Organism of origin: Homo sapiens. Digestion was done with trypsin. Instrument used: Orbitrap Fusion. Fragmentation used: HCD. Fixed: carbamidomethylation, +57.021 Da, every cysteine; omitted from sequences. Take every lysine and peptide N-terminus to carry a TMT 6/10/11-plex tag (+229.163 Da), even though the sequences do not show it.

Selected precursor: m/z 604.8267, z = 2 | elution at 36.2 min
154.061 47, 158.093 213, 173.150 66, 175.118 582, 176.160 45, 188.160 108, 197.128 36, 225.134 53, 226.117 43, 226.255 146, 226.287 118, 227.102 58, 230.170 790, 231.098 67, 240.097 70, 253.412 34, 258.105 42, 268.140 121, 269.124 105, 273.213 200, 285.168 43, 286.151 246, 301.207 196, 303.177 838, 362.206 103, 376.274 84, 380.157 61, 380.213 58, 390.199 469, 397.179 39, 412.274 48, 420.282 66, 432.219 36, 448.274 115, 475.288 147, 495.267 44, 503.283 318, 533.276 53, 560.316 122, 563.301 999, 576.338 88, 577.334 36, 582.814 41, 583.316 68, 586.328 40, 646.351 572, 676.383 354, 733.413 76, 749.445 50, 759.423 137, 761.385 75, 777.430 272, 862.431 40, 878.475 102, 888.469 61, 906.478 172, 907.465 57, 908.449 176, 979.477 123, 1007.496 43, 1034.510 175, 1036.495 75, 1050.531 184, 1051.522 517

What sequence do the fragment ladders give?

The uncharged mass of the precursor at m/z 604.8267 (2+) is 1207.639 Da.

y series | from C-terminus | start H2O + H+ (19.018):
y1 175.118: +156.100 = R
y2 303.177: +128.059 = Q
y3 432.219: +129.042 = E
y4 533.276: +101.057 = T
y5 646.351: +113.075 = L/I
y6 761.385: +115.034 = D
y7 908.449: +147.064 = F
Going from the last y ion to the whole peptide (MH+): 300.20 = A with the terminal +229.16

b ladder from the N-terminus, baseline proton = 1.007:
b1 301.207: +300.200 = A with the terminal +229.16
b2 448.274: +147.067 = F
b3 563.301: +115.027 = D
b4 676.383: +113.082 = L/I
b5 777.430: +101.047 = T
b6 906.478: +129.048 = E
End of the b ladder to MH+ - H2O: 284.16 = a gap (could be Q + R, in either order)

Matched to AFDLTEQR, 1207.640 Da calc. Note that the steps do not separate L from I.

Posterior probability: 99%
Annotated peaks:
| m/z | ion |
|---|---|
| 563.301 | b3+ |
| 303.177 | y2+ |
| 230.170 | whole tag |
| 175.118 | y1+ |
| 646.351 | y5+ |
| 676.383 | b4+ |
| 777.430 | b5+ |
| 286.151 | y2-NH3+ |
| 158.093 | y1-NH3+ |
| 273.213 | a1+ |
| 301.207 | b1+ |
| 908.449 | y7+ |
| 906.478 | b6+ |
| 759.423 | b5-H2O+ |
| 448.274 | b2+ |
| 878.475 | a6+ |
| 761.385 | y6+ |
| 231.098 | TE internal |
| 420.282 | a2+ |
| 888.469 | b6-H2O+ |
| 533.276 | y4+ |
| 285.168 | y2-H2O+ |
| 432.219 | y3+ |